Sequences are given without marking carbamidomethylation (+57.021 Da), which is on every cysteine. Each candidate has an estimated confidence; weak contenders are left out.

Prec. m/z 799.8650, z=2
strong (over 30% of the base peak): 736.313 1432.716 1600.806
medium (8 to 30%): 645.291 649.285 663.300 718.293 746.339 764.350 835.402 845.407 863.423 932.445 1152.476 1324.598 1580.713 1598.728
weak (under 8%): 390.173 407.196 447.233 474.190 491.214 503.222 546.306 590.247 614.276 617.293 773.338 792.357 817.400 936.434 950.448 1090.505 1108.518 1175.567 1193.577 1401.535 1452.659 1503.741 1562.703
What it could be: {"FGLESETVSGTTDQQ": "high, 99%"}
Mods: none
Formula: C66H103N17O29
Theoretical neutral mass: 1597.7108 Da
Bond coverage: 8 of 14
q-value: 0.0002
Measured neutral mass: 1597.715 Da
Cleavage: one end was not made by the enzyme
Identified fragments: 491.214 y4; 649.285 y6; 736.313 y7; 936.434 y9; 447.233 b4; 663.300 b6; 764.350 b7; 863.423 b8; 950.448 b9; 1108.518 b11; 1324.598 b13; 1452.659 b14; 474.190 y4-17; 718.293 y7-18; 645.291 b6-18; 746.339 b7-18; 845.407 b8-18; 932.445 b9-18; 1090.505 b11-18; 1598.728 p

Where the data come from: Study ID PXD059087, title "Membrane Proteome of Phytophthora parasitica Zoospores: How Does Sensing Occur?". Organism of origin: Phytophthora nicotianae. Conditions of this sample: material: zoospore flagella membrane fraction; time: zoospore stage; medium: V8 liquid medium, then 2% water agar for 7 days, zoospores released in water; extract: membrane-enriched (Mem-PER), SDS-PAGE gel band in-gel tryptic digest. Digestion: trypsin. These spectra were measured on timsTOF Pro.